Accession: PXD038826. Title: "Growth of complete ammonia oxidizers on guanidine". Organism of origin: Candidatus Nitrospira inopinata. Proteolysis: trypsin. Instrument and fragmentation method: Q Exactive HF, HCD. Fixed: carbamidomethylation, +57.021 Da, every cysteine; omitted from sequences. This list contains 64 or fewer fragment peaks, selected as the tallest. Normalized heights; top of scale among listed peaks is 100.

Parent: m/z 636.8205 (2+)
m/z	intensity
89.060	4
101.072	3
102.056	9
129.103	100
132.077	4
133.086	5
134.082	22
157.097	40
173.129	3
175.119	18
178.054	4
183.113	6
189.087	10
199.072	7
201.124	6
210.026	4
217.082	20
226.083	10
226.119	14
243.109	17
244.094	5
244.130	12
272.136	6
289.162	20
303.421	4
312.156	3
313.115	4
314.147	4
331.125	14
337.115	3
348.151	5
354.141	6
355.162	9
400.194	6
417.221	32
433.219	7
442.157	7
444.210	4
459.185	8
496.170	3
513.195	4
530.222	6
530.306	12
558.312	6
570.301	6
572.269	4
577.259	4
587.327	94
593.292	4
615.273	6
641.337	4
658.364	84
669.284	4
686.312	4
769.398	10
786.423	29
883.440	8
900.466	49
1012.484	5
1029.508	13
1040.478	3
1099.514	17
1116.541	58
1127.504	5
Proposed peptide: [Carbamyl]-ISENQAGLQNR, probability 90%
Mass error: +3.6 ppm
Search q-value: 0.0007
Measured neutral mass: 1271.626 Da
Fragment ions:
ion	m/z
y1	175.119
y2	289.162
y3	417.221
y4	530.306
y5	587.327
y6	658.364
y7	786.423
y8	900.466
y9	1029.508
y10	1116.541
b1	157.097
b2	244.130
b5	615.273
b6	686.312
y2-NH3	272.136
y3-NH3	400.194
y5-NH3	570.301
y6-NH3	641.337
y7-NH3	769.398
y8-NH3	883.440
y9-NH3	1012.484
y10-NH3	1099.514
b2-H2O	226.119
b3-H2O	355.162
b6-NH3	669.284
a1	129.103
int(SE-CO)	189.087
int(SE-H2O)	199.072
int(SE)	217.082
int(EN-H2O)	226.083
int(NQ)	243.109
int(EN)	244.094
int(SEN-H2O)	313.115
int(NQA)	314.147
int(SEN)	331.125
int(SENQ)	459.185
imm Q	101.072
imm E	102.056